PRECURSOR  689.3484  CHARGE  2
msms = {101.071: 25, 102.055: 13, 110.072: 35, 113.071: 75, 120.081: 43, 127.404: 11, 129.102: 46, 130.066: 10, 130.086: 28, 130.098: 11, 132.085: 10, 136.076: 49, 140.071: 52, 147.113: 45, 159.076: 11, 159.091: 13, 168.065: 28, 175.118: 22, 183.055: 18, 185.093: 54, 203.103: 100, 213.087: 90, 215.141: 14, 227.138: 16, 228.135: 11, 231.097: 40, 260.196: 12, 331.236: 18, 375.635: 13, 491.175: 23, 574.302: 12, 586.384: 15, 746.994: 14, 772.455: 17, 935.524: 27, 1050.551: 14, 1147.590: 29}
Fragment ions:
- y1 +K, 147.113
- y2 +L, 260.196
- y3 +A, 331.236
- y6 +ALA, 586.384
- y8 +DA, 772.455
- y9 +Y, 935.524
- y10 +D, 1050.551
- y11 +P, 1147.590
- y11^2, 574.302
- b2 +TE, 231.097
- y1-H2O, 129.102
- y1-NH3, 130.086
- b2-H2O, 213.087
- a2, 203.103
- int. PDYD, 491.175
- Imm-E, 102.055
- Imm-Y, 136.076
Proposed peptides:
  TEPDYDAALAALK	near certain, 99%
Chemical formula: C61H96N14O22; Theoretical neutral mass: 1376.6824 Da; Mass error: -0.1 ppm; Source protein: Thiol peroxidase (tpx, Q0K6X1); Position in protein: 154-166; Species: Cupriavidus necator; Order not fixed by the main ion series: T1-E2, D6-A7, A8-A10

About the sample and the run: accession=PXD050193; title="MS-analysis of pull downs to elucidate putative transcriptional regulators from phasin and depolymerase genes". Taxonomy: Cupriavidus necator H16. Sample conditions: strain: Re2058/pCB113 (derived from H16); material: promoter pull-down eluate from crude protein extract; medium: mineral salts medium with canola oil and urea; treatment: promoter DNA pull-down. Peptides were generated by digestion with trypsin. Data were collected on Q Exactive HF. The software merged each recognised isotope cluster into one peak at charge 1.